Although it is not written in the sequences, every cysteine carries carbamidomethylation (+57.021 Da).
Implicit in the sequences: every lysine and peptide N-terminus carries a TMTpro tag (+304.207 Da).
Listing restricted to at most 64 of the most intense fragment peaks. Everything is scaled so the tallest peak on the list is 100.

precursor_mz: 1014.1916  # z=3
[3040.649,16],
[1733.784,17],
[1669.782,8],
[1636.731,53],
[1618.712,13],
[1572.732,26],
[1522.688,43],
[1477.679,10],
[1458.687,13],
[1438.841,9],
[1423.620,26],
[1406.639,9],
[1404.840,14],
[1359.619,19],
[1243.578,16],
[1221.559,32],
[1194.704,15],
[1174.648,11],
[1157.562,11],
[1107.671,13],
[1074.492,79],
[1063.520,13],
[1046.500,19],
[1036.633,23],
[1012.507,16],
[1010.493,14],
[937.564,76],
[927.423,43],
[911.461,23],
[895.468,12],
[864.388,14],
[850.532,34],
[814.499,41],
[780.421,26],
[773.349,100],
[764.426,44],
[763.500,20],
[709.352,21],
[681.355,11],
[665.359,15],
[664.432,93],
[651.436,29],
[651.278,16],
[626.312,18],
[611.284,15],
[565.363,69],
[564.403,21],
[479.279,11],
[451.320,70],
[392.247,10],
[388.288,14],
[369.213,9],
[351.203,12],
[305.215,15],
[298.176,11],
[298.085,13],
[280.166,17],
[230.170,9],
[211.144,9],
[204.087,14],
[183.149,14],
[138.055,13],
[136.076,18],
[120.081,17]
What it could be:
1) SSM[Oxidation]M[Oxidation]PGFFSDVNPLSAVSSVVNK: 99%
Mods: oxidation on M3 and oxidation on M4 | Theoretical neutral mass: 3039.5542 Da | Error: -0.4 ppm | Explained intensity: 71% | Cleavages seen: 20 of 22 | From protein: Protein piccolo (Pclo, Q9JKS6) | Protein's organism: Rattus norvegicus
What each peak is: 451.320: y1 +K; 565.363: y2 +N; 664.432: y3 +V; 763.500: y4 +V; 850.532: y5 +S; 937.564: y6 +S; 1036.633: y7 +V; 1107.671: y8 +A; 1194.704: y9 +S; 1404.840: y11 +PL; 392.247: b1 +S; 479.279: b2 +S; 626.312: b3 +M[Oxidation]; 773.349: b4 +M[Oxidation]; 927.423: b6 +PG; 1074.492: b7 +F; 1221.559: b8 +F; 1423.620: b10 +SD; 1522.688: b11 +V; 1636.731: b12 +N; 1733.784: b13 +P; 709.352: b4-CH4SO; 1010.493: b7-CH4SO; 1157.562: b8-CH4SO; 1359.619: b10-CH4SO; 1458.687: b11-CH4SO; 1572.732: b12-CH4SO; 1618.712: b12-H2O; 1669.782: b13-CH4SO; 1046.500: a7; 183.149: int(PL-CO); 211.144: int(PL); 280.166: int(PLS-H2O); 298.176: int(PLS); 369.213: int(PLSA); 651.278: int(PGFFSD); 120.081: imm. F; 305.215: tag ion

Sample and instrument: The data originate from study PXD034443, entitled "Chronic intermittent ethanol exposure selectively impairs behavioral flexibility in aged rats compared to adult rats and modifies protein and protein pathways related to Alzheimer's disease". Taxon: Rattus norvegicus. Sample conditions: material: hippocampus; time: aged (70 weeks old at start); tmt mix: ethanol gavage and water gavage rats; fraction: 15. The proteins had been digested by trypsin. Which instrument? Q Exactive HF.